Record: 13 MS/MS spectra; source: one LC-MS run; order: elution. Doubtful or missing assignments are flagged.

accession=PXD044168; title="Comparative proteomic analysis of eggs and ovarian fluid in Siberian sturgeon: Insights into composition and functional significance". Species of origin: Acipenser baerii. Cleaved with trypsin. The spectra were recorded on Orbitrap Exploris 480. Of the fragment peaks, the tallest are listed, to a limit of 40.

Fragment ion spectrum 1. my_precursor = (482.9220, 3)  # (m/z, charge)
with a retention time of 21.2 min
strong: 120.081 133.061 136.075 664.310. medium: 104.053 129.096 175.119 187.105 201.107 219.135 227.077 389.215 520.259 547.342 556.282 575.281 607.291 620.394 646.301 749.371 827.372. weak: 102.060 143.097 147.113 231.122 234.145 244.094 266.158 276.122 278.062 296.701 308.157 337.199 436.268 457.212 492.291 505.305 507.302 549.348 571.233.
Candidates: {"KHAVLAYGSMVN(deam)R": "very likely"}
Calculated mass: 1445.7449 Da
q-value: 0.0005
Residues whose order the peaks leave open: K1-H2, V11-N12
Marked peaks: [(175.119, "y1"), (389.215, "y3"), (520.259, "y4"), (607.291, "y5"), (664.310, "y6"), (827.372, "y7"), (266.158, "b2"), (337.199, "b3"), (436.268, "b4"), (549.348, "b5"), (620.394, "b6"), (646.301, "y6-H2O"), (104.053, "imm. M"), (136.075, "imm. Y")]

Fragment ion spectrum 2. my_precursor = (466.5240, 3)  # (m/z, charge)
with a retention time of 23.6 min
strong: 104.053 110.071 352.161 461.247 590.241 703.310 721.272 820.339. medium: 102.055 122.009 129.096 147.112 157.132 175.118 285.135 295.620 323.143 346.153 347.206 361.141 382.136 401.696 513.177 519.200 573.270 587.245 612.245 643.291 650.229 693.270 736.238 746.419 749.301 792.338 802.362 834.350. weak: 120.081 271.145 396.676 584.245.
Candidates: {"FHMGNC(mmts)AENTAR selected as M+1": "near certain"}
Calculated mass: 1395.5482 Da
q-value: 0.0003
From protein: acetyl-CoA C-acetyltransferase (acat1, A0AAD8DGJ0)
Protein positions: 185-196
Residues whose order the peaks leave open: F1-H2, M3-N5, A7-E8, T10-A11
Marked peaks: [(175.118, "y1"), (347.206, "y3"), (461.247, "y4"), (285.135, "b2"), (587.245, "b5"), (736.238, "b6"), (573.270, "y5-NH3"), (102.055, "imm. E"), (104.053, "imm. M"), (110.071, "imm. H"), (120.081, "imm. F")]

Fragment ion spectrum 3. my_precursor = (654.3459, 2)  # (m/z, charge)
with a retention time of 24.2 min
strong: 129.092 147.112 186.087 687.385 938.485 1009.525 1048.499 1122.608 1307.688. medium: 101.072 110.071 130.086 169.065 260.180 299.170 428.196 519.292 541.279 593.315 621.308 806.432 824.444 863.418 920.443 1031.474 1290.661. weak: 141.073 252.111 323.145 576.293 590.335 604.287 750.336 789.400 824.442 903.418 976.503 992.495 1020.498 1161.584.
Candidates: {"GQLANHPAMQIK": "near certain"}
Calculated mass: 1306.6816 Da
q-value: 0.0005
From protein: Vitellogenin (EOD39_12989, A0A662YPP2)
Protein positions: 1247-1258
Residues whose order the peaks leave open: G1-Q2
Marked peaks: [(147.112, "y1"), (519.292, "y4"), (590.335, "y5"), (687.385, "y6"), (824.444, "y7"), (938.485, "y8"), (1009.525, "y9"), (1122.608, "y10"), (186.087, "b2"), (299.170, "b3"), (621.308, "b6"), (789.400, "b8"), (920.443, "b9"), (1048.499, "b10"), (1161.584, "b11"), (130.086, "y1-NH3"), (992.495, "y9-NH3"), (604.287, "b6-NH3"), (903.418, "b9-NH3"), (1031.474, "b10-NH3"), (593.315, "a6"), (1020.498, "a10"), (1307.688, "precursor"), (252.111, "internal-NH"), (323.145, "internal-ANH"), (428.196, "internal-PAMQ"), (541.279, "internal-PAMQI"), (101.072, "imm. Q"), (110.071, "imm. H")]

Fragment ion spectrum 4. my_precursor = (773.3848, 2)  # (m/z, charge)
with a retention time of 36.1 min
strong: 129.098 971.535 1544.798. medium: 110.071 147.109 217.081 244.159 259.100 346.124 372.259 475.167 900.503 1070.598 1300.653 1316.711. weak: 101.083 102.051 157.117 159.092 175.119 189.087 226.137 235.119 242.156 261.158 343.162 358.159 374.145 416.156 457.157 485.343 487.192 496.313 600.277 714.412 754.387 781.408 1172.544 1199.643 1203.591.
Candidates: {"TDEEVAWNDIKPK selected as M+1": "near certain"}
Calculated mass: 1543.7518 Da
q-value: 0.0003
From protein: NFU1 iron-sulfur cluster scaffold homolog, mitochondrial (EOD39_11649, A0A444UN96)
Protein positions: 66-78
Residues whose order the peaks leave open: T1-D2, N8-D9, K11-K13
Marked peaks: [(372.259, "y3"), (485.343, "y4"), (714.412, "y6"), (900.503, "y7"), (971.535, "y8"), (1070.598, "y9"), (1199.643, "y10"), (217.081, "b2"), (346.124, "b3"), (475.167, "b4"), (457.157, "b4-H2O"), (189.087, "a2"), (343.162, "internal-NDI"), (358.159, "internal-EEV"), (416.156, "internal-WND"), (487.192, "internal-AWND"), (159.092, "imm. W")]

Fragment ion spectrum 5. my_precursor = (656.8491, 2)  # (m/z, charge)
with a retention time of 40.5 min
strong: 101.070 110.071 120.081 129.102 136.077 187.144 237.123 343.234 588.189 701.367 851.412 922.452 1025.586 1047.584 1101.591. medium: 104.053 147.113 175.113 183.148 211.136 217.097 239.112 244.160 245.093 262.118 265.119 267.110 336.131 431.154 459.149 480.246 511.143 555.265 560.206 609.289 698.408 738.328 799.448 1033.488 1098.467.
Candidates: {"TYSYVNQLPVK selected as M+1": "toss-up"}
Marked peaks: [(147.113, "y1"), (343.234, "y3"), (1047.584, "y9"), (265.119, "b2"), (129.102, "y1-H2O"), (237.123, "a2"), (101.070, "imm. Q"), (136.077, "imm. Y")]

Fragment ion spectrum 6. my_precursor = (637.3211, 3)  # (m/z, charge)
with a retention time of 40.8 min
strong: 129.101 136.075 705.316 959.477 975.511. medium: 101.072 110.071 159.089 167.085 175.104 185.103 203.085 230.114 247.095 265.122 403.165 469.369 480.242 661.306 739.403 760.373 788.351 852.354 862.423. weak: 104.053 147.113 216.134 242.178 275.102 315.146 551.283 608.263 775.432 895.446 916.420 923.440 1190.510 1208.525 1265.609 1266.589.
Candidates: {"SKWQIC(mmts)ADGVKLSHYK selected as M+1": "toss-up"}
Marked peaks: [(147.113, "y1"), (775.432, "y6"), (1266.589, "y11"), (216.134, "b2"), (129.101, "y1-H2O"), (101.072, "imm. Q"), (110.071, "imm. H"), (136.075, "imm. Y"), (159.089, "imm. W")]

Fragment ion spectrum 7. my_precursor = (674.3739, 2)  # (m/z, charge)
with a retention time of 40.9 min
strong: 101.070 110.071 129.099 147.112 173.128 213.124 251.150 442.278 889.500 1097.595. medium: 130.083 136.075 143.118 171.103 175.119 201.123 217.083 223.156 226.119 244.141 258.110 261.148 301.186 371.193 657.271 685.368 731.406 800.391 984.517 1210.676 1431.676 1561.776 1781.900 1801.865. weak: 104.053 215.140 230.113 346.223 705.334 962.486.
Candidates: {"HLIAIN(deam)QDPLGR": "near certain"}
Calculated mass: 1346.7306 Da
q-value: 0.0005
Residues whose order the peaks leave open: A4-I5, Q7-D8, P9-G11
Marked peaks: [(175.119, "y1"), (442.278, "y4"), (685.368, "y6"), (800.391, "y7"), (984.517, "y9"), (1097.595, "y10"), (1210.676, "y11"), (251.150, "b2"), (346.223, "b3-H2O"), (223.156, "a2"), (101.070, "imm. Q"), (110.071, "imm. H")]

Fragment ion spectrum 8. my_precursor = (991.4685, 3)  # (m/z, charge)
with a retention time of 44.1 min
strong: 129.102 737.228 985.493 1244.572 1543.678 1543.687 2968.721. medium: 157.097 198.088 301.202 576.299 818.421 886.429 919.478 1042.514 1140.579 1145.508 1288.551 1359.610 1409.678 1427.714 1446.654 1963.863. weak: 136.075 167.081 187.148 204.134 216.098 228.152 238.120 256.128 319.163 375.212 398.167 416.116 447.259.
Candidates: {"VKDDSNNLVGVQSAPSAC(mmts)GYTLEEKDGK selected as M+2": "very likely"}
Calculated mass: 2969.3747 Da
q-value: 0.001
Residues whose order the peaks leave open: V1-L8, V11-A14, P15-S16, C18-Y20, L22-E23, G27-K28
Marked peaks: [(204.134, "y2"), (319.163, "y3"), (447.259, "y4"), (576.299, "y5"), (818.421, "y7"), (919.478, "y8"), (1288.551, "y11"), (1359.610, "y12"), (1543.678, "y14"), (886.429, "b8"), (985.493, "b9"), (1042.514, "b10"), (1427.714, "b14"), (129.102, "y1-H2O"), (1409.678, "b14-H2O"), (238.120, "internal-SAP-H2O"), (256.128, "internal-SAP"), (136.075, "imm. Y")]

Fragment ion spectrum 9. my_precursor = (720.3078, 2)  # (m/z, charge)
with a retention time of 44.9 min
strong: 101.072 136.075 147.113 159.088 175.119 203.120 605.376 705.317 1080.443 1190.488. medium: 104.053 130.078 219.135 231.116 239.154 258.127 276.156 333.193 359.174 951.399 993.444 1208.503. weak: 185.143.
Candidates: {"MVQEC(mmts)YTYVEK selected as M+1": "near certain"}
Calculated mass: 1437.5978 Da
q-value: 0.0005
Residues whose order the peaks leave open: M1-V2, C5-V9
Marked peaks: [(147.113, "y1"), (276.156, "y2"), (951.399, "y7"), (1080.443, "y8"), (1208.503, "y9"), (231.116, "b2"), (359.174, "b3"), (1190.488, "y9-H2O"), (203.120, "a2"), (101.072, "imm. Q"), (104.053, "imm. M"), (136.075, "imm. Y")]

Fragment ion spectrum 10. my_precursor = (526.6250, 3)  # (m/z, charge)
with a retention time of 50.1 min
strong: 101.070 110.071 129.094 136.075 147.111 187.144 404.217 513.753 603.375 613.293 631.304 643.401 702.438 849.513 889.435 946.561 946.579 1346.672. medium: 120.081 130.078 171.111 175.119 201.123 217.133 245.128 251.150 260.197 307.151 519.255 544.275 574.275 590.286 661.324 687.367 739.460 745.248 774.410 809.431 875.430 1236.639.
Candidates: {"KEAQSSPFVETLLK selected as M+1": "near certain"}
Calculated mass: 1575.8508 Da
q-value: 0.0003
From protein: Endoplasmin (EOD39_2125, A0A444U453)
Protein positions: 536-549
Residues whose order the peaks leave open: K1-S5, E10-T11
Marked peaks: [(147.111, "y1"), (260.197, "y2"), (187.144, "y3++"), (603.375, "y5"), (702.438, "y6"), (849.513, "y7"), (946.561, "y8"), (544.275, "b5"), (631.304, "b6"), (875.430, "b8"), (613.293, "b6-H2O"), (307.151, "b6-H2O++"), (217.133, "internal-PF-CO"), (245.128, "internal-PF"), (687.367, "internal-PFVETL"), (101.070, "imm. Q"), (120.081, "imm. F")]

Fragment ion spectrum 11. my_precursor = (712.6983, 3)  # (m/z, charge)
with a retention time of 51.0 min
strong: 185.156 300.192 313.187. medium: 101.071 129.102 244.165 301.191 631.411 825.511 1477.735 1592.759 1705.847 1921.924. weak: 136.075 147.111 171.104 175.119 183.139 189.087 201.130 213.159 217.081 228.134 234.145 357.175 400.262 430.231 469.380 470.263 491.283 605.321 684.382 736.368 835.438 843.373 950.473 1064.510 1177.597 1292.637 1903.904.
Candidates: {"VISELN(deam)GKDINDVMNSGLSK selected as M+2": "very likely"}
Calculated mass: 2133.0623 Da
Residues whose order the peaks leave open: V1-I2, G7-K8, S16-L18
Marked peaks: [(147.111, "y1"), (234.145, "y2"), (491.283, "y5"), (605.321, "y6"), (736.368, "y7"), (835.438, "y8"), (950.473, "y9"), (1064.510, "y10"), (1177.597, "y11"), (1292.637, "y12"), (1477.735, "y14"), (1592.759, "y15"), (1705.847, "y16"), (1921.924, "y18"), (213.159, "b2"), (300.192, "b3"), (129.102, "y1-H2O"), (1903.904, "y18-H2O")]

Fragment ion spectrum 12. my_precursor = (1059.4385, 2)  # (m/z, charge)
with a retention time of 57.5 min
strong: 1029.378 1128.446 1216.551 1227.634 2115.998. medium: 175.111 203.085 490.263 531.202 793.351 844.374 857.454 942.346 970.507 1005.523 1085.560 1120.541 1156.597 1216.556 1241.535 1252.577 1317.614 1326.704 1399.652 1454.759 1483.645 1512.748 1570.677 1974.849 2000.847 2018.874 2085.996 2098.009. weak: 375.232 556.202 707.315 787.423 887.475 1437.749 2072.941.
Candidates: {"MAVDESNQLVSC(mmts)GMDDTVR selected as M+2": "likely", "MAVDESDQLVSC(mmts)GMDDTVR selected as M+1": "long shot"}
Another sequence also explains some of the peaks.
Marked peaks under the best match: [(375.232, "y3"), (490.263, "y4"), (793.351, "y7"), (942.346, "y8"), (1029.378, "y9"), (1128.446, "y10"), (1241.535, "y11"), (1483.645, "y13"), (1570.677, "y14"), (203.085, "b2")]

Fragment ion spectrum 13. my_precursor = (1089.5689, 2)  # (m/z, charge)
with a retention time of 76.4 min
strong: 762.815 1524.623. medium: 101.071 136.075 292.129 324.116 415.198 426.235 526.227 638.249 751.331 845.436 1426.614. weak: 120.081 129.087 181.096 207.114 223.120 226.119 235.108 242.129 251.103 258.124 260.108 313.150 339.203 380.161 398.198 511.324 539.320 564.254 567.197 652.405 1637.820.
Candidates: {"SPQLILVNMTSFPEATAAASK selected as M+2": "very likely"}
Calculated mass: 2175.1246 Da
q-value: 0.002
From protein: Ribosome-recycling factor, mitochondrial (Mrrf, A0AAD8FR75)
Protein positions: 140-160
Residues whose order the peaks leave open: S1-Q3, V7-F12, P13-K21
Marked peaks: [(845.436, "y9"), (1637.820, "y16"), (313.150, "b3"), (426.235, "b4"), (539.320, "b5"), (652.405, "b6"), (511.324, "a5"), (101.071, "imm. Q"), (120.081, "imm. F")]